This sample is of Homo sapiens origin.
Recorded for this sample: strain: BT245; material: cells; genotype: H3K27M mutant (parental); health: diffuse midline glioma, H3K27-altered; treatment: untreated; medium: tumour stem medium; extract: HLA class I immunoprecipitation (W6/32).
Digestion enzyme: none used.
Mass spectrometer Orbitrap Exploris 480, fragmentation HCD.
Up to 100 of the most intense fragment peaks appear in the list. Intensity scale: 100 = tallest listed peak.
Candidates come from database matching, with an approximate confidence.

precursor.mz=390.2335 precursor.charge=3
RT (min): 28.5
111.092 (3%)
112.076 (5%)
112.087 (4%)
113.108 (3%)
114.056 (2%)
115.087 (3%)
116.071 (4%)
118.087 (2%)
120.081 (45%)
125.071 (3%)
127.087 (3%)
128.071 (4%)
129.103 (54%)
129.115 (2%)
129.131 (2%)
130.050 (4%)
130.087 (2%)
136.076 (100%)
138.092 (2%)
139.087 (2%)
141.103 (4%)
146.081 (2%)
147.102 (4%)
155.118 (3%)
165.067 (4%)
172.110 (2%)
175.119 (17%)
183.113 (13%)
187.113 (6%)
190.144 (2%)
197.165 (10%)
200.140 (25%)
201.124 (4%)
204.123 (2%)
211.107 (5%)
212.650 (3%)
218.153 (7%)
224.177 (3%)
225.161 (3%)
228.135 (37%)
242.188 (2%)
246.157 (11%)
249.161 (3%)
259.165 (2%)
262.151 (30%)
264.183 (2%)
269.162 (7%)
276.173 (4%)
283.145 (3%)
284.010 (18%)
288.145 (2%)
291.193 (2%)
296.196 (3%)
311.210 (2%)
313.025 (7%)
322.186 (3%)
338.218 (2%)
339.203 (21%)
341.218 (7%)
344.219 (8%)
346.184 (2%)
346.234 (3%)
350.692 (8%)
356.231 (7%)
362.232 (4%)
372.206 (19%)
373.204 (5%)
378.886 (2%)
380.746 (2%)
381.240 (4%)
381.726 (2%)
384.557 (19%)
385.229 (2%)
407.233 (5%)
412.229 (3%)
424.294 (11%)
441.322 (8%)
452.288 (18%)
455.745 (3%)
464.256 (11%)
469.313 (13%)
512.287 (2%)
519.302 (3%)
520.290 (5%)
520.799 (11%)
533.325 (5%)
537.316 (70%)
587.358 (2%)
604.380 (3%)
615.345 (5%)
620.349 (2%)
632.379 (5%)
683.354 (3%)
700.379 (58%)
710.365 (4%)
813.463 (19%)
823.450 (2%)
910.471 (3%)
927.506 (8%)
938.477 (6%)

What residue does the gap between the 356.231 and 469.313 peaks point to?
Difference 113.082, in line with leucine or isoleucine (L/I) (residue mass 113.084).

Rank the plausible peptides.
KLNIYFKSR (secure, 99%)

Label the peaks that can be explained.
  112.087 immonium R-NH3
  120.081 immonium F
  129.115 immonium R
  136.076 immonium Y
  175.119 y1+
  187.113 y3-NH3++
  200.140 internal-LN-CO
  224.177 b2-H2O+
  225.161 b2-NH3+
  228.135 internal-LN
  242.188 b2+
  262.151 y2+
  269.162 y4++
  276.173 internal-FK
  338.218 b3-H2O+
  339.203 b3-NH3+
  341.218 internal-LNI
  350.692 y5++
  356.231 b3+
  384.557 parent-NH3+++
  407.233 y6++
  441.322 a4+
  452.288 b4-NH3+
  455.745 y7-NH3++
  464.256 y7++
  469.313 b4+
  512.287 y8-NH3++
  519.302 y4-H2O+
  520.290 y4-NH3+
  520.799 y8++
  537.316 y4+
  604.380 a5+
  615.345 b5-NH3+
  632.379 b5+
  683.354 y5-NH3+
  700.379 y5+
  813.463 y6+
  910.471 y7-NH3+
  927.506 y7+